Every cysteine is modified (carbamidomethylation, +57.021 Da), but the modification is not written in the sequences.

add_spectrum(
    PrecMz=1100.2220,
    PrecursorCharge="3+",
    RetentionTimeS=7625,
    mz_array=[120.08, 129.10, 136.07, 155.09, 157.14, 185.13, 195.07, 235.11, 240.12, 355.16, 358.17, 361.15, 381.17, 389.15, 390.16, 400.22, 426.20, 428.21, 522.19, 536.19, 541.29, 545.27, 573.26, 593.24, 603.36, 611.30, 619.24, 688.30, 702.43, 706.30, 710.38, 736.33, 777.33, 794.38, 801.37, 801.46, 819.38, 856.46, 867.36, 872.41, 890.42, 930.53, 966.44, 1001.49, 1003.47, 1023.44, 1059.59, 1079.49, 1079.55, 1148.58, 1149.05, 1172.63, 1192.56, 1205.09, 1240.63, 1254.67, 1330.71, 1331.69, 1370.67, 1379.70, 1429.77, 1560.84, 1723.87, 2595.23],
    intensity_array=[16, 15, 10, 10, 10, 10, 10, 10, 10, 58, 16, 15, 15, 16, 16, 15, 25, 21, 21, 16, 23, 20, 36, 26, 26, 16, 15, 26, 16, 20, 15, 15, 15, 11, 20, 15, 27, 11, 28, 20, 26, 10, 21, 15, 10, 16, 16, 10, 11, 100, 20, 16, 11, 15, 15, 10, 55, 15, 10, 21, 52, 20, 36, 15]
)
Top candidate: AILGGEYDALPEQAFYMVGTIEEVVQKAEK
Confidence: fairly high, 90%
PTMs: none; Calculated monoisotopic mass: 3297.6479 Da; Mass error: -1.1 ppm; Explained intensity: 48%; Neutral mass: 3297.644 Da; Order not fixed by the main ion series: A1-I2, L3-E6, Y7-D8, P11-F15, G19-T20, I21-E22, E23-V24, Q26-K30
Assignments: {"1148.58": "y20++", "355.16": "int. PEQ", "1330.71": "y12", "1429.77": "y13", "1723.87": "y15", "819.38": "b8", "603.36": "y5", "890.42": "b9", "541.29": "b6", "1379.70": "y24++", "801.37": "b8-H2O", "872.41": "b9-H2O", "1560.84": "y14", "702.43": "y6", "120.08": "immonium F", "1172.63": "y10", "129.10": "y1-H2O", "736.33": "int. PEQAFY", "1240.63": "y22++", "136.07": "immonium Y", "185.13": "b2", "930.53": "y8", "1370.67": "y24-H2O++"}

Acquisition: Sample organism: Cyprinus carpio. The sample: material: skin mucus; treatment: Ichthyophthirius multifiliis exposure by cohabitation; time: 1 day post-exposure; group: exposed 1 day. The digestion used trypsin. Run on TripleTOF 5600.